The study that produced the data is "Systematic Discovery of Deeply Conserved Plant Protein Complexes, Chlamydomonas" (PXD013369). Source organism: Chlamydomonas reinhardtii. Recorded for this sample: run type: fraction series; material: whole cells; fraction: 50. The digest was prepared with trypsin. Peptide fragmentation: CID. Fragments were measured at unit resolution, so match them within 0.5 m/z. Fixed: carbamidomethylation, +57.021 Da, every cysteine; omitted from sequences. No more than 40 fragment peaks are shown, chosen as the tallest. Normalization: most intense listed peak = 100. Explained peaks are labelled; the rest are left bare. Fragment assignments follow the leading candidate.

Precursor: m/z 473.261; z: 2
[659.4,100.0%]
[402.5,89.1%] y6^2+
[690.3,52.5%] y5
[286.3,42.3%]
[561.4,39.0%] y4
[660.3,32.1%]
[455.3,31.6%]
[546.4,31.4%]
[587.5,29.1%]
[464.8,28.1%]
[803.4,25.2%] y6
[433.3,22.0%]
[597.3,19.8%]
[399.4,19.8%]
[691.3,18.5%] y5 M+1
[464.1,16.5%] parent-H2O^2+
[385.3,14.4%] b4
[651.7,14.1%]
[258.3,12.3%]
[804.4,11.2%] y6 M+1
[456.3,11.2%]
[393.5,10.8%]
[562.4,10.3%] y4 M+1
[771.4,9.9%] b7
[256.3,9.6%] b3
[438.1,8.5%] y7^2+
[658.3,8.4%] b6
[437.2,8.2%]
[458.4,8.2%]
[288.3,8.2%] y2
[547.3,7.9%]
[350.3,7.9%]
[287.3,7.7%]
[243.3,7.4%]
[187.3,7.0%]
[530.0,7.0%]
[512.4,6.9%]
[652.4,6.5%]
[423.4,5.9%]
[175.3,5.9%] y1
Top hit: AAIESWLR, 99%
Modified residues: none
Formula: C43H68N12O12
Monoisotopic mass: 944.5080 Da
Bonds covered: 6 of 7
Protein match: U-box domain-containing protein (CHLRE_17g743847v5, A0A2K3CRZ3)
Location: 360-367
Organism: Chlamydomonas reinhardtii
Observed mass: 944.507 Da